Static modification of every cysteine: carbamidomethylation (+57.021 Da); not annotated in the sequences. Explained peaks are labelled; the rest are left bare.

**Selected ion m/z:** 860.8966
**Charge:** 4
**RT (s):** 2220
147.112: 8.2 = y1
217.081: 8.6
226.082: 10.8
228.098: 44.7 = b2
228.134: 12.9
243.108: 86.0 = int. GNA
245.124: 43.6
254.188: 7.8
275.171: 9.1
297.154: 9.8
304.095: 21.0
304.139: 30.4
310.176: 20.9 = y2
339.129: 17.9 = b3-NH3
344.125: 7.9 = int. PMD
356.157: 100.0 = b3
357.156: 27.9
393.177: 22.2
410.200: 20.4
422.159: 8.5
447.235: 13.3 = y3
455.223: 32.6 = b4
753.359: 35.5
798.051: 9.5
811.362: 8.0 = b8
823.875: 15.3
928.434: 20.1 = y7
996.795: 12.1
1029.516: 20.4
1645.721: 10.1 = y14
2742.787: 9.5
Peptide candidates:
1) [Acetyl]-ANQVNGNAVQLKEEEEPMDTSSVNHTEHYK, fairly confident
PTMs: acetylation on the N-terminus | Elemental formula: C143H222N42O55S | Error: -0.4 ppm | Share of listed intensity explained: 52% | Cleavages seen: 9 of 29 | From protein: Heteroous nuclear ribonucleoprotein R (HNRNPR, A0A3Q1NB36) | Location: 15-44 | Protein's organism: Bos taurus | Precursor neutral mass: 3439.557 Da | Stretches of unproven order: A1-N2, N5-A8, V9-E16, P17-V23, N24-E27

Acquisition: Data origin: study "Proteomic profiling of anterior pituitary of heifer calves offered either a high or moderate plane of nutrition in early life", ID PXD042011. Sampled organism(s): Bos taurus. Sample conditions: material: anterior pituitary; time: 21 weeks of age. The peptides result from digestion with trypsin. The instrument was Q Exactive HF, and the fragmentation method was HCD.